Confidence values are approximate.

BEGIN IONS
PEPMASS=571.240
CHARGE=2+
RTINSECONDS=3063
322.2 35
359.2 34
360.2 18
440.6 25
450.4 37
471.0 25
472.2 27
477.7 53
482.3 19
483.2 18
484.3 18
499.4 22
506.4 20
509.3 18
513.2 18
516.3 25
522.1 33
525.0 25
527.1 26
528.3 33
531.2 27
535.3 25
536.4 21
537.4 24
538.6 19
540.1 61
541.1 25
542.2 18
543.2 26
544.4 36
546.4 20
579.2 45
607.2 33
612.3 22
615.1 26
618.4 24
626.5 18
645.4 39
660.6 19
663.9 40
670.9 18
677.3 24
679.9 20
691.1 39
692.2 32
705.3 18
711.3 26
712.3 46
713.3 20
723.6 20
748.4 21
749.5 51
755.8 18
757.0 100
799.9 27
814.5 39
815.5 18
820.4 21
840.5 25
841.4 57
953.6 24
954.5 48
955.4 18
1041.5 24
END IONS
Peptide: (fo)-TC(cam)C(cam)LEGAFR
Posterior probability: 35%
Lower-ranked matches: none in contention
Neutral mass: 1140.465 Da
Identified fragments: 579.2: y_5; 450.4: y_4; 322.2: y_2; 820.4: b_7

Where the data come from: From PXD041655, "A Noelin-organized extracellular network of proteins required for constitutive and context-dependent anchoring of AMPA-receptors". Species listed for the study: Mus musculus and Rattus norvegicus. Sample details: method: Orbitrap Elite, nanoLC-MS/MS, CID top-10, positive; genotype: wild type; treatment: affinity purification with anti-GluA1-4 antibody mix. For digestion, trypsin was used. Precursors were fragmented using CID. Fragments were measured at unit resolution, so match them within 0.5 m/z.